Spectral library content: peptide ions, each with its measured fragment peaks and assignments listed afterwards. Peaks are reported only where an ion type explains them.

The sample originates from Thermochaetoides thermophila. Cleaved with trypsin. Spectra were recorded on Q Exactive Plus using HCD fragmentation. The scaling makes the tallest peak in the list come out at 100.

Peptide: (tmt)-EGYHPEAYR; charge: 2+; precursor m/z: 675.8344
110.071;18 "Imm-H"
175.118;64 "y1"
230.169;70 "cleaved tag"
298.138;21 "internal PEA"
331.216;18 "a1"
359.212;35 "b1"
392.191;13 "y3-NH3"
409.218;49 "y3"
416.230;14 "b2"
471.729;47 "b6^2"
507.245;27 "b7^2"
551.302;24 "a3"
579.297;50 "b3"
618.284;14 "y5-NH3"
635.313;56 "y5"
666.830;18 "parent-H2O^2"
667.324;52 "parent-NH3^2"
688.359;39 "a4"
716.354;100 "b4"
772.371;17 "y6"
914.459;11 "a6"
935.435;18 "y7"
942.449;29 "b6"
992.453;49 "y8"
Probability: 0.99